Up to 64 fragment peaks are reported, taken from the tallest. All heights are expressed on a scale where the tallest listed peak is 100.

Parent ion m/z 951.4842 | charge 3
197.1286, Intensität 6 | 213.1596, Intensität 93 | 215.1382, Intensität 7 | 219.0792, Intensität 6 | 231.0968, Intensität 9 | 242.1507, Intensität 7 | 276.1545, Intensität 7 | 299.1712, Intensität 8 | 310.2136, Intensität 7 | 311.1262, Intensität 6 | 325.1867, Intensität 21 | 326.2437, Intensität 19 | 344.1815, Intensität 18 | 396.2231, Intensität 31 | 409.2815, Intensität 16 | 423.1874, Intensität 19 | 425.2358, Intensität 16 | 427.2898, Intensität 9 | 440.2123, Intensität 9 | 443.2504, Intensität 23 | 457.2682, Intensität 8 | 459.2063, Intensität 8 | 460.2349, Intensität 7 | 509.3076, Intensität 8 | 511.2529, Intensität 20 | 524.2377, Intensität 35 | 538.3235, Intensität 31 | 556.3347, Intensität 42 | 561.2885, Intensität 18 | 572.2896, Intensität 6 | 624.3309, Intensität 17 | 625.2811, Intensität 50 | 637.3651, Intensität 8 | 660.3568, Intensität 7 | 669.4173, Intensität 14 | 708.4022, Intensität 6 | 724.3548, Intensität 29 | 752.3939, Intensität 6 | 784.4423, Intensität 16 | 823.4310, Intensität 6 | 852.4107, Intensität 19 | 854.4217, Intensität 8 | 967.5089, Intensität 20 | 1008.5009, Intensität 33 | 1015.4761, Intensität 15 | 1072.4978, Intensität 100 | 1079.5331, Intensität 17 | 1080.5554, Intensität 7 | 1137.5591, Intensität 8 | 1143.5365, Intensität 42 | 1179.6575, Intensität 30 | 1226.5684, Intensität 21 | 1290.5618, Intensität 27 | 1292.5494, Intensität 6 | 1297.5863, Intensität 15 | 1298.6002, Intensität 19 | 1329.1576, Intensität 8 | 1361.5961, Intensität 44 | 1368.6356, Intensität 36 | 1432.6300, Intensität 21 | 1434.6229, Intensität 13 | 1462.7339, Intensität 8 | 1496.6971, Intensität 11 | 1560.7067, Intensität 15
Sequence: VIITEIDPINALQAAM[Oxidation]AGYQVTTM[Oxidation]EK
Chance of being right: 99%
Alternative assignments: none close
Precursor mass error: -1.4 ppm | Bonds covered: 20 of 25 | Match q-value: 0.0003 | From protein: Adenosylhomocysteinase (BJF96_g5168, A0A2J8F7L7) | Location: 242-267 | Neutral mass: 2851.431 Da | Order taken from the database: V1-I2, P8-A11, E25-K26
Marked peaks:
IT-H2O internal 197.13
b2 213.16
IT internal 215.14
AM[Oxidation] internal 219.08
TE internal 231.10
LQ internal 242.15
y2 276.15
INA internal 299.17
PIN internal 325.19
b3 326.24
ITE internal 344.18
PINA internal 396.22
b4-H2O 409.28
y3 423.19
b4 427.29
DPIN internal 440.21
IITE internal 457.27
TEID internal 459.21
PINAL internal 509.31
y4 524.24
b5-H2O 538.32
b5 556.33
y5-CH4SO 561.29
y5 625.28
PINALQ internal 637.37
y6-CH4SO 660.36
b6 669.42
y6 724.35
b7 784.44
y7 852.41
y9-CH4SO 1008.50
y8 1015.48
y9 1072.50
y10-CH4SO 1079.53
y10 1143.54
b11 1179.66
y11-CH4SO 1226.57
y11 1290.56
y12 1361.60
y13-CH4SO 1368.64
y13 1432.63
y14-CH4SO 1496.70
y14 1560.71

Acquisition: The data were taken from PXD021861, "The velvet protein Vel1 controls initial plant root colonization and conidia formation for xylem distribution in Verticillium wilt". The origin of the sample is Verticillium dahliae JR2. The sample: strain: JR2; material: mycelium; medium: potato dextrose medium; time: 72 h growth; extract: GFP-Trap affinity pull-down. Protease: trypsin. Instrument | Q Exactive HF. Fragment m/z values are singly charged equivalents where a charge could be assigned, and as recorded otherwise.